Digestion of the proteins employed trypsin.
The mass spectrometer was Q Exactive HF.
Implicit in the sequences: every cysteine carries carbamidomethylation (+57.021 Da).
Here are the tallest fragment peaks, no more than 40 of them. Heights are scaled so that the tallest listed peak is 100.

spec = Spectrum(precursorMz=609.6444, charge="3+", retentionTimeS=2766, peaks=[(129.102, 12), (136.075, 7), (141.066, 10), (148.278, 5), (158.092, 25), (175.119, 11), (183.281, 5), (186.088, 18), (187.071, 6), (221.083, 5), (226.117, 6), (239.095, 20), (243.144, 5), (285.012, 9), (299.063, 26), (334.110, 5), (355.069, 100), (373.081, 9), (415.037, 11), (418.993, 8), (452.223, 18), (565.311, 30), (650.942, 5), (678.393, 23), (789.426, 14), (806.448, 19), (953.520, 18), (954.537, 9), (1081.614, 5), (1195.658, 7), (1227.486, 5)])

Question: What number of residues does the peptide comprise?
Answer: 15 residues long.

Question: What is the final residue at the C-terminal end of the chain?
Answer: Arginine, symbol R.

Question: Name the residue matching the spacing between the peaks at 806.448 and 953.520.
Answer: Taking the difference yields 147.072, in agreement with phenylalanine (F), residue mass 147.068.

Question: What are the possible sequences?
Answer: NAGEM(ox)INKFQILYNR, 0.99

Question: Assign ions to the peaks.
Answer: 565.311 = y4 | 158.092 = a2 | 678.393 = y5 | 806.448 = y6 | 953.520 = y7 | 452.223 = y3 | 186.088 = b2 | 789.426 = y6-17 | 175.119 = y1 | 136.075 = immonium Y | 1195.658 = y9 | 187.071 = internal GE | 1081.614 = y8 | 243.144 = internal NK